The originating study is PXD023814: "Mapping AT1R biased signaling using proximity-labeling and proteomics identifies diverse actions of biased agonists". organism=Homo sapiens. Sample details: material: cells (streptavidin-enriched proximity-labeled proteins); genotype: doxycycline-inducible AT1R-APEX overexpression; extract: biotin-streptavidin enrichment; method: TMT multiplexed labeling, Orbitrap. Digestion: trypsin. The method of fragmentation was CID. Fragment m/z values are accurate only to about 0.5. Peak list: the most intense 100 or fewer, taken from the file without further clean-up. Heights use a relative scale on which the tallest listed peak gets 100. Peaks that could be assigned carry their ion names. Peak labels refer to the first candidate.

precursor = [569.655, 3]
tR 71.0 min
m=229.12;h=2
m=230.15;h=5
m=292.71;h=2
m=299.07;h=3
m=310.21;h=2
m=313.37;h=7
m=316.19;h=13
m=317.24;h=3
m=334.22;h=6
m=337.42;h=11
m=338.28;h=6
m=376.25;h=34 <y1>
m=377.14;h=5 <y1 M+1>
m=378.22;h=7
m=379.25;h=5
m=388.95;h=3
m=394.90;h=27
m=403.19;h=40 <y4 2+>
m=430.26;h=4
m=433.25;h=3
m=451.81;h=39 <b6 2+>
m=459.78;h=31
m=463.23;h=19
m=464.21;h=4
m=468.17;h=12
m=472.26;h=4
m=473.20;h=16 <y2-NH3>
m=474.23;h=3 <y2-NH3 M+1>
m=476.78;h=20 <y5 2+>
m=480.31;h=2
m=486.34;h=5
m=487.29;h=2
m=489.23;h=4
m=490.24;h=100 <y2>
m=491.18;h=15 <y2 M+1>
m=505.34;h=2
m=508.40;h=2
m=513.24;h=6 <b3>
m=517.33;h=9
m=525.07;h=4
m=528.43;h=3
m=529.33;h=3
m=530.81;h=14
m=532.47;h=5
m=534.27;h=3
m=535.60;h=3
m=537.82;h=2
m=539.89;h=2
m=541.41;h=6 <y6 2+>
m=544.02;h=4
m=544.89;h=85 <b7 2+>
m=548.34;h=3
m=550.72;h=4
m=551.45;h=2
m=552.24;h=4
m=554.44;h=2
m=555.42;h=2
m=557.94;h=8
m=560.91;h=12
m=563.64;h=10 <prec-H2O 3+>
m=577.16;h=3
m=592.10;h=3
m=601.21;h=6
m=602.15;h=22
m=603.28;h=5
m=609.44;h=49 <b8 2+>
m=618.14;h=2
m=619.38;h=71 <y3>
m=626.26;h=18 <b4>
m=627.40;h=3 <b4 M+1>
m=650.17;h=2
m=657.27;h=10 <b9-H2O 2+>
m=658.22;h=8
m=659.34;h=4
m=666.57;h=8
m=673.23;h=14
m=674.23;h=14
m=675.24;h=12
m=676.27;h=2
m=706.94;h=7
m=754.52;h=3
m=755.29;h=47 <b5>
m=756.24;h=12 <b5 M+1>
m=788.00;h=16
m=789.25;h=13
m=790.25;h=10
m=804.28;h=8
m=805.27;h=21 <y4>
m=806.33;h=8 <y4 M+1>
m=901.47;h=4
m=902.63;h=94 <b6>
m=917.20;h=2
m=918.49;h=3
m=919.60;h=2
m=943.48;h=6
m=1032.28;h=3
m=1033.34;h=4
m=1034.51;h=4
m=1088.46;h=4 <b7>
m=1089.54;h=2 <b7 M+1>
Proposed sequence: [TMT6plex]-SPVIEFWENK[TMT6plex]
ID confidence: secure
Mods: a TMT 6/10/11-plex tag on the N-terminus and a TMT 6/10/11-plex tag on K10 | Molecular formula: C75[13C]8H125N15[15N]2O21 | Calculated monoisotopic mass: 1705.9445 Da | Share of listed intensity explained: 60% | Bonds covered: 7 of 9 | Taxon: Homo sapiens | Neutral mass: 1705.943 Da | Stretches of unproven order: S1-V3